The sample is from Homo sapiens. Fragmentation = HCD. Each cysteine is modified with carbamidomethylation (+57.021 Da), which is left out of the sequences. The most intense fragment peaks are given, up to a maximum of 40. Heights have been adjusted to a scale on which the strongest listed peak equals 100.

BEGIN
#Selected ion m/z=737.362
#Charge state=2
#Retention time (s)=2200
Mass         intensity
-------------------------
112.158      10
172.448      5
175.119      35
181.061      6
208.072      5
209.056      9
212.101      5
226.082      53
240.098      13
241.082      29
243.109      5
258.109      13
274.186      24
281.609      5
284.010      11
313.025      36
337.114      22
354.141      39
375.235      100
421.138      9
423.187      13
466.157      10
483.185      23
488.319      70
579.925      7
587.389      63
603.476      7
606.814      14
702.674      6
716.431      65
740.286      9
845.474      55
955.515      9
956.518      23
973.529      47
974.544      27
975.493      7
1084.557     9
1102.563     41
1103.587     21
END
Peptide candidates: {"ENQEQEEVITVR": "very likely"}
Mods: none
Elemental formula: C60H100N18O25
Theoretical neutral mass: 1472.7107 Da
Intensity explained: 67%
Bond coverage: 8 of 11
Protein match: Sorting nexin-11 (SNX11, Q9Y5W9)
Residues: 9-20
Organism: Homo sapiens
Measured neutral mass: 1472.709 Da
Order not fixed by the main ion series: E1-E4
Matched peaks:
- y3+, 375.235
- y4+, 488.319
- y6+, 716.431
- y5+, 587.389
- y7+, 845.474
- b2-H2O+, 226.082
- y8+, 973.529
- b3-H2O+, 354.141
- y1+, 175.119
- y2+, 274.186
- b4-H2O+, 483.185
- y10-H2O++, 606.814
- int QE, 258.109
- int QE-H2O, 240.098
- b6-H2O+, 740.286
- y8-H2O+, 955.515
- y9-H2O+, 1084.557
- int NQ, 243.109